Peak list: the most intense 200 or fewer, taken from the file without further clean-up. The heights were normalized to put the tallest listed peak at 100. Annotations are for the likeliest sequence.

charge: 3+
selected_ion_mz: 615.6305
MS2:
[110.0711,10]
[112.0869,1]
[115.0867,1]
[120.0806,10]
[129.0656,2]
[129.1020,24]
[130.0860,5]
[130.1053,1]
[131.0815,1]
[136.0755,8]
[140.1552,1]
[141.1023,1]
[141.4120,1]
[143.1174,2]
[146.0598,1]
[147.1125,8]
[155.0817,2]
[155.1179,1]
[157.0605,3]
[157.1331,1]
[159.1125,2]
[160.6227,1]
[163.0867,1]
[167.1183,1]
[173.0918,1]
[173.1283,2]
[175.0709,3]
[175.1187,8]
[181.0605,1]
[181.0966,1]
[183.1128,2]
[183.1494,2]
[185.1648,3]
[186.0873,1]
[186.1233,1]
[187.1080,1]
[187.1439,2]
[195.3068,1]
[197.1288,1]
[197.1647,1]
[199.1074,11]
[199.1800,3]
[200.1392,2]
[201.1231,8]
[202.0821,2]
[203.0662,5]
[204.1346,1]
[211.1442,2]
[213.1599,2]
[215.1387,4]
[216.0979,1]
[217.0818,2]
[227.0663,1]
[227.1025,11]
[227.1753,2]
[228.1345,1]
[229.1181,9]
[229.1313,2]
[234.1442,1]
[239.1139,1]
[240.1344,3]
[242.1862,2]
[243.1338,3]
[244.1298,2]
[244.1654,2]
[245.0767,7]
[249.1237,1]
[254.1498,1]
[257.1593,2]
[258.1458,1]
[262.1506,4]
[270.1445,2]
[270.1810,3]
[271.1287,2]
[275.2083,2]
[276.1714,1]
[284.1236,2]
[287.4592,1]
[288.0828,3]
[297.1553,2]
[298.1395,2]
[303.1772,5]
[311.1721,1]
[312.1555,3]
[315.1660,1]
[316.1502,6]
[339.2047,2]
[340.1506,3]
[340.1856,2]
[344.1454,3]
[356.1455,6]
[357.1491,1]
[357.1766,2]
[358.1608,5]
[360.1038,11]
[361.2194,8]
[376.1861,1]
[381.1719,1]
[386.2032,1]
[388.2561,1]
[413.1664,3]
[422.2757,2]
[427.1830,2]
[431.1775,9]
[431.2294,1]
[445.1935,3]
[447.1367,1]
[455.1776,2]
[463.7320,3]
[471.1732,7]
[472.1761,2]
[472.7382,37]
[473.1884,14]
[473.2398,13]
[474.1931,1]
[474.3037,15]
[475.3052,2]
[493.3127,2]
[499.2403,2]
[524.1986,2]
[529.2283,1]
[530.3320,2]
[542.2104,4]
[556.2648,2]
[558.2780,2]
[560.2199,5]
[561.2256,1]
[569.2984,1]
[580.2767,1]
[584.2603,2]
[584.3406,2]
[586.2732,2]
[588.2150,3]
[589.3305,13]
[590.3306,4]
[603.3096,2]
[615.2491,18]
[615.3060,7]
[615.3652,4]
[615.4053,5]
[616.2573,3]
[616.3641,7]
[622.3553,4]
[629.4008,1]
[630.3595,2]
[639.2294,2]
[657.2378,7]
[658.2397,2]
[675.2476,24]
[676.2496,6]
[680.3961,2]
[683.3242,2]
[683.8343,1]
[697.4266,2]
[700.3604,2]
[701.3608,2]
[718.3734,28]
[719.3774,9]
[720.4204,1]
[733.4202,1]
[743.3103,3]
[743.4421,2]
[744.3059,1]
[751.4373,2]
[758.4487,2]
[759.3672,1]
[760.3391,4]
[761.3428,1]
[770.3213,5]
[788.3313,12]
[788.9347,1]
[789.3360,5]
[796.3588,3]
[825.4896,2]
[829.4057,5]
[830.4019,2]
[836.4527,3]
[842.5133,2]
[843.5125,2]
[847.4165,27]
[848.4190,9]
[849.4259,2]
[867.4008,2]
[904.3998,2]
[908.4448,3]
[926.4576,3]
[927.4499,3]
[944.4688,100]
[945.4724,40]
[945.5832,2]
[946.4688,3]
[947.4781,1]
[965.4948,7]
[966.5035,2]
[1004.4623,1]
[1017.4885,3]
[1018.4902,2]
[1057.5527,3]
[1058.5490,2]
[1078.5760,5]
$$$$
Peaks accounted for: none made
Best match: not identified

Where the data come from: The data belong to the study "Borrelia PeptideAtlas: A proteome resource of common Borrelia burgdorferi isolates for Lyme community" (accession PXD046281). Sample origin: Borreliella burgdorferi. Sample details: run type: fraction series; strain: B31-5A4; extract: total proteome, high pH reversed-phase fractionation; fraction: fraction 8.